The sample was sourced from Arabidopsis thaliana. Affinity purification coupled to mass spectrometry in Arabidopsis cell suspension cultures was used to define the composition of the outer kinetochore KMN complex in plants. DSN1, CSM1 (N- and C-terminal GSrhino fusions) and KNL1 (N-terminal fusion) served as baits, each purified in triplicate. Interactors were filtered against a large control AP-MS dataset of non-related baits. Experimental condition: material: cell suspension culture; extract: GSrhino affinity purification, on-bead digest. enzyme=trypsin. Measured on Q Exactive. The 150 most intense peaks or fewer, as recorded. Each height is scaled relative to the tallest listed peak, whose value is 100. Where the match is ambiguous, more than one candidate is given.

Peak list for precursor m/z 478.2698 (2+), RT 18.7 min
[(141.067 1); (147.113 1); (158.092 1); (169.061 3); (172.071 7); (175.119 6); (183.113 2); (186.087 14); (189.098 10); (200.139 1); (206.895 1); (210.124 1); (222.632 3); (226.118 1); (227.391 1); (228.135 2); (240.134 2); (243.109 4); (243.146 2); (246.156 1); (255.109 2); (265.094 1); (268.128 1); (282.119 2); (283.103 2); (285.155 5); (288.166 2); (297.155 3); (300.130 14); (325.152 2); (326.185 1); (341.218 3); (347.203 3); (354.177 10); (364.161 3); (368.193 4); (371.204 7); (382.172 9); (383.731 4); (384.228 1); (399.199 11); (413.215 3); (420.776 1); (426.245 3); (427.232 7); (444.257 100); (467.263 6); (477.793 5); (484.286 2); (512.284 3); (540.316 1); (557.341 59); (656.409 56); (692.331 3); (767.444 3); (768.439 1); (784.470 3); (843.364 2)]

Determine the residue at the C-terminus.
Arginine [R].

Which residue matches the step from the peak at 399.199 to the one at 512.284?
The difference is 113.085, which corresponds to leucine or isoleucine (L/I), residue mass 113.084.

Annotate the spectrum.
175.12 y1, 246.16 y2, 347.20 y3, 444.26 y4, 557.34 y5, 656.41 y6, 784.47 y7, 172.07 b3, 300.13 b4, 399.20 b5, 512.28 b6, 158.09 y1-NH3, 426.25 y4-H2O, 427.23 y4-NH3, 540.32 y5-NH3, 767.44 y7-NH3, 383.73 y7-H2O²⁺, 384.23 y7-NH3²⁺, 282.12 b4-H2O, 283.10 b4-NH3, 382.17 b5-NH3, 371.20 a5, 484.29 a6, 186.09 internal GQ, 200.14 internal QV-CO, 228.14 internal QV, 243.11 internal GGQ, 285.16 internal GQV, 341.22 internal QVI

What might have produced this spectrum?
GGGQVIPTAR
Probability correct: 0.99

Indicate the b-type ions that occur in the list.
b3, b4, b5 and b6.

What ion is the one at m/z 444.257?
Peak m/z 444.257 -> y4: the last 4 residues (PTAR), charge 1+.